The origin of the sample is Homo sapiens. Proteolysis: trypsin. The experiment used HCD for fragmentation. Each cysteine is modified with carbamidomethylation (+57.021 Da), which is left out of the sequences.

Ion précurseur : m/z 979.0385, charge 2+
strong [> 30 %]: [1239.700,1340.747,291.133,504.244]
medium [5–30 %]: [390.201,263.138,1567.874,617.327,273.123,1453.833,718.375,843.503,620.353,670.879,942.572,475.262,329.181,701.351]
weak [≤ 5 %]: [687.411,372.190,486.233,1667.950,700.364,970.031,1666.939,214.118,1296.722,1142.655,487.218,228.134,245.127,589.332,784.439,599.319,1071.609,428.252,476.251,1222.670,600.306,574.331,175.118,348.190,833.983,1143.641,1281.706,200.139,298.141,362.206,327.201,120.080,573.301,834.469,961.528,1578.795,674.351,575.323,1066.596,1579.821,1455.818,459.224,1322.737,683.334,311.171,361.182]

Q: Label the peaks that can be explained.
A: 175.118 (y1+ +R); 475.262 (y4+ +GKD); 574.331 (y5+ +V); 687.411 (y6+ +L); 843.503 (y8+ +GV); 942.572 (y9+ +V); 1071.609 (y10+ +E); 1142.655 (y11+ +A); 1239.700 (y12+ +P); 620.353 (y12++); 1340.747 (y13+ +T); 670.879 (y13++); 1453.833 (y14+ +I); 1567.874 (y15+ +N); 784.439 (y15++); 1666.939 (y16+ +V); 833.983 (y16++); 291.133 (b2+ +[Acetyl]-TF); 390.201 (b3+ +V); 504.244 (b4+ +N); 617.327 (b5+ +I); 718.375 (b6+ +T); 834.469 (b16++); 1222.670 (y12-NH3+); 1322.737 (y13-H2O+); 273.123 (b2-H2O+); 372.190 (b3-H2O+); 486.233 (b4-H2O+); 487.218 (b4-NH3+); 599.319 (b5-H2O+); 600.306 (b5-NH3+); 700.364 (b6-H2O+); 701.351 (b6-NH3+); 263.138 (a2+); 362.206 (a3+); 476.251 (a4+); 589.332 (a5+); 970.031 (precursor-H2O++); 200.139 (NI-CO internal); 214.118 (VN internal); 228.134 (NI internal); 298.141 (PAE internal); 311.171 (NIT-H2O internal); 327.201 (VNI internal); 329.181 (NIT internal); 428.252 (VNIT internal); 120.080 (F immonium); 1667.950 (y16+ 13C)

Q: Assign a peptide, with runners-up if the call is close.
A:
#1 [Acetyl]-TFVNITPAEVGVLVGKDR: 0.99

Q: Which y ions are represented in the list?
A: y1, y4, y5, y6, y8, y9, y10, y11, y12, y13, y14, y15 and y16.

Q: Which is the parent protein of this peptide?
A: Profilin-1 (PFN1, P07737), residues 39 to 56.

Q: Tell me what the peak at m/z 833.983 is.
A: What appears at m/z 833.983 is y16++, namely the last 16 residues (VNITPAEVGVLVGKDR), charge 2+.

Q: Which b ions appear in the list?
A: b2, b3, b4, b5, b6 and b16.